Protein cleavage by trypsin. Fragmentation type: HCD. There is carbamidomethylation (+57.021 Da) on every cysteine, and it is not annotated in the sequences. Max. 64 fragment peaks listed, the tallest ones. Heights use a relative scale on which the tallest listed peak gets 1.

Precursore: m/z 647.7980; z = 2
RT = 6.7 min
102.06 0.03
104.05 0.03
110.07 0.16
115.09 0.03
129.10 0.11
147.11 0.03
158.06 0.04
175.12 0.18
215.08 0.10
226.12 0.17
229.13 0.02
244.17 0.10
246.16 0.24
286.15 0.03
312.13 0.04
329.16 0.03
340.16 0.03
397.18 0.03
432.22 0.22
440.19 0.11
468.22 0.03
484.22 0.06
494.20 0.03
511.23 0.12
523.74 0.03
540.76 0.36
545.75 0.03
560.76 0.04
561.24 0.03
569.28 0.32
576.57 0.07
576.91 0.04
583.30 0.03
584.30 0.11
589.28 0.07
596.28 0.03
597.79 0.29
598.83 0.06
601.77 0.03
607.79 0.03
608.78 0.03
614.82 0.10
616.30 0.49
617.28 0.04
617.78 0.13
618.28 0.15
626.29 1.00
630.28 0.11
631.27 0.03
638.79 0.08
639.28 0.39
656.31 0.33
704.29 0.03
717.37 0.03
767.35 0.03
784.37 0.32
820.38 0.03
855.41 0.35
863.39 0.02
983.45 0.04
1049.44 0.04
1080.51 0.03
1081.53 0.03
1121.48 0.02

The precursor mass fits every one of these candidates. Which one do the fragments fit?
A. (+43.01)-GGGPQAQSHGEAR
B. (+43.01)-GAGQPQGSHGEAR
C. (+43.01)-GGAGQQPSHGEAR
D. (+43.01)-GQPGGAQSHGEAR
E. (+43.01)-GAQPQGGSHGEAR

Option A: (+43.01)-GGGPQAQSHGEAR.

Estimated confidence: 99%
Ions assigned: 175.12 [y1] | 246.16 [y2] | 432.22 [y4] | 569.28 [y5] | 656.31 [y6] | 784.37 [y7] | 855.41 [y8] | 1080.51 [y10] | 540.76 [y10(2+)] | 597.79 [y12(2+)] | 158.06 [b2] | 215.08 [b3] | 312.13 [b4] | 440.19 [b5] | 511.23 [b6] | 639.28 [b7] | 1049.44 [b11] | 229.13 [y2-NH3] | 767.35 [y7-NH3] | 560.76 [y11-NH3(2+)] | 589.28 [y12-NH3(2+)] | 494.20 [b6-NH3] | 638.79 [prec-H2O(2+)] | 226.12 [int PQ] | 340.16 [int GGPQ] | 102.06 [immonium E] | 110.07 [immonium H]